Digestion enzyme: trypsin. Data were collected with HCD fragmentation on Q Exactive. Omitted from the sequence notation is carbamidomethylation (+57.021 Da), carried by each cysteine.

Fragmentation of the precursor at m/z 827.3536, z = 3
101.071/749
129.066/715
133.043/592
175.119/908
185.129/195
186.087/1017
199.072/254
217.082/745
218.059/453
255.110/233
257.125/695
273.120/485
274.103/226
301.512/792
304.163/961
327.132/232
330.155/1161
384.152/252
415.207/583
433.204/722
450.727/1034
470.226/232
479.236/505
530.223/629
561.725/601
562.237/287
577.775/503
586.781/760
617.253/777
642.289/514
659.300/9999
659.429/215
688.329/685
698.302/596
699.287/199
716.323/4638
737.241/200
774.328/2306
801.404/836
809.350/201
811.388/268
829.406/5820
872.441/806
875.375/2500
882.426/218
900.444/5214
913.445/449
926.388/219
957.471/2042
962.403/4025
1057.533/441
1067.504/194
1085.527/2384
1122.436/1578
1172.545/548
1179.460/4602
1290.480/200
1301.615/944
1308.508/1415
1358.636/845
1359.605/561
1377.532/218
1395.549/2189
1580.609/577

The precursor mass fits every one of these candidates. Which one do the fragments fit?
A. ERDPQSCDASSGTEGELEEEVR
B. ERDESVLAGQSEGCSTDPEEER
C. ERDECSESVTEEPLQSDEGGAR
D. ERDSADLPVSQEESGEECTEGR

Answer: B
Compare the matched b and y ions: 3 for A, 28 for B, 2 for C and 1 for D.

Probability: 99%
Peak assignments:
659.300 → y5
829.406 → b7
900.444 → b8
716.323 → b6
1179.460 → y10
962.403 → y8
875.375 → y7
1085.527 → b10
774.328 → y6
1395.549 → y12
957.471 → b9
1122.436 → y9
1308.508 → y11
330.155 → y5^2
450.727 → b8^2
186.087 → int(GQ)
304.163 → y2
1301.615 → b12
175.119 → y1
1358.636 → b13
617.253 → b5
586.781 → b11^2
101.071 → Q immonium
217.082 → int(ES)
433.204 → y3
129.066 → int(AG)
257.125 → int(AGQ)
688.329 → a6
530.223 → b4
561.725 → y9^2
698.302 → b6-H2O
133.043 → C(cam) immonium
415.207 → b7^2
1580.609 → y14
1172.545 → b11
642.289 → b12-H2O^2
479.236 → b9^2
577.775 → b11-H2O^2
273.120 → int(GQS)
218.059 → int(GC)
1057.533 → a10
811.388 → b7-H2O
199.072 → int(ES-H2O)
384.152 → b3-NH3
255.110 → int(GQS-H2O)
470.226 → b9-H2O^2
274.103 → int(SEG)
882.426 → b8-H2O
1377.532 → y12-H2O
1290.480 → y11-H2O
699.287 → b6-NH3
185.129 → int(LA)
1067.504 → b10-H2O